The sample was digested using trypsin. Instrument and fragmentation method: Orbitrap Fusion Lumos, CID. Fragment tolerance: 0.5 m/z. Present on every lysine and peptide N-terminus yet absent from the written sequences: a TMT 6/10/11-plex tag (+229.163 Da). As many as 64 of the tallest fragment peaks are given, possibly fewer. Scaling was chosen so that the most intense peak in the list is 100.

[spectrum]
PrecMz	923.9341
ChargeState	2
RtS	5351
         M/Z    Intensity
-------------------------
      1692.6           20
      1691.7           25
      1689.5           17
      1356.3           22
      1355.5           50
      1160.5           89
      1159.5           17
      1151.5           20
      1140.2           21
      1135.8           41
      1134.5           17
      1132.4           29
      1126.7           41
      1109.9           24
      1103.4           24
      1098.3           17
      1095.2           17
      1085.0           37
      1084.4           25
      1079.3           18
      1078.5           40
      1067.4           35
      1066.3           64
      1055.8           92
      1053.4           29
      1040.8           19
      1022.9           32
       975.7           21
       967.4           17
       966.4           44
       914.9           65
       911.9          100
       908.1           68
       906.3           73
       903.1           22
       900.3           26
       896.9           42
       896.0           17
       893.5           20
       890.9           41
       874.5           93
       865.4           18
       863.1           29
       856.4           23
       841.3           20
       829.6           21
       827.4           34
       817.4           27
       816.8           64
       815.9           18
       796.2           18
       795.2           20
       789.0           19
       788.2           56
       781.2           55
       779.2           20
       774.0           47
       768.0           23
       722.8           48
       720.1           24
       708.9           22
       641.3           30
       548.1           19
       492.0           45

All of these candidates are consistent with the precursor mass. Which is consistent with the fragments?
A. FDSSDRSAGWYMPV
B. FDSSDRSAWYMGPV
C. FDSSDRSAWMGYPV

It's B: FDSSDRSAWYMGPV.

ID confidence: very high
Fragment ions:
* 492.0 = b2+
* 548.1 = y5-H2O+ or b8++
* 641.3 = b9++
* 722.8 = b10++
* 781.2 = b5+
* 788.2 = b11++
* 816.8 = b12++
* 865.4 = b13++
* 914.9 = prec-H2O++
* 1066.3 = y9+
* 1067.4 = y9+ isotope
* 1095.2 = b8+
* 1355.5 = y12+
* 1356.3 = y12+ isotope